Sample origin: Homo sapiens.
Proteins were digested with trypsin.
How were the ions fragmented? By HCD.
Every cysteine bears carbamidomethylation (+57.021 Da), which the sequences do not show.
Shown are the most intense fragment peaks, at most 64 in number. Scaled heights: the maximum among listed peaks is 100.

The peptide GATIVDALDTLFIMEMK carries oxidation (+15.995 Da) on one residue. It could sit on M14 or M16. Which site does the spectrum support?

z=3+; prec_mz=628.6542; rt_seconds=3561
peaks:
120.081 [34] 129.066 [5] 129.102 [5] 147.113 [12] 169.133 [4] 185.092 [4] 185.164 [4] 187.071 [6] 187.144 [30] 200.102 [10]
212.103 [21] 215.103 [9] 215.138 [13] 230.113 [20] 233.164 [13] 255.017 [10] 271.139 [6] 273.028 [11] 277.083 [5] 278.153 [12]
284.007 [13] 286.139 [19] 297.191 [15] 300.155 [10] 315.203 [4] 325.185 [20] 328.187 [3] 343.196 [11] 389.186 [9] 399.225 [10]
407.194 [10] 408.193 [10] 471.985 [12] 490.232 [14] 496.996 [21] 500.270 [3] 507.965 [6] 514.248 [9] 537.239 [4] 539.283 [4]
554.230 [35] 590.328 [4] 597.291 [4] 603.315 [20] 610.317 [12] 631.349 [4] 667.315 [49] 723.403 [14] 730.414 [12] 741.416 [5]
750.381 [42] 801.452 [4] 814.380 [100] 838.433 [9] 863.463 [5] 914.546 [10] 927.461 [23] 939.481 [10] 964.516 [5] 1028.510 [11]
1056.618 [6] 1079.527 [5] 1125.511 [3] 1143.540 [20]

y2 at 278.153 and y3 at 407.194 will fit M14 but will not fit M16. It sits on M14: GATIVDALDTLFIM(ox)EMK.

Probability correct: 99%
Marked peaks: y6 = 814.380, y5 = 667.315, y6-CH4SO = 750.381, y4 = 554.230, immonium F = 120.081, int(TI-CO) = 187.144, y7 = 927.461, b3-H2O = 212.103, y5-CH4SO = 603.315, y9 = 1143.540, b3 = 230.113, b4-H2O = 325.185, int(VDA) = 286.139, y4-CH4SO = 490.232, b8-H2O = 723.403, int(TI) = 215.138, y2 = 278.153, b7-H2O = 610.317, y1 = 147.113, y8 = 1028.510, b4 = 343.196, b10-H2O = 939.481, int(IVDA) = 399.225, int(DAL) = 300.155, int(FIM(ox)) = 408.193, y3 = 407.194, b9-H2O = 838.433, y3-H2O = 389.186, int(VD) = 215.103, int(DA) = 187.071, b8 = 741.416, y1-H2O = 129.102, y7-CH4SO = 863.463, y8-CH4SO = 964.516, b2 = 129.066, int(M(ox)E) = 277.083, a4 = 315.203, int(FIM(ox)E) = 537.239, b6-H2O = 539.283, int(IVD) = 328.187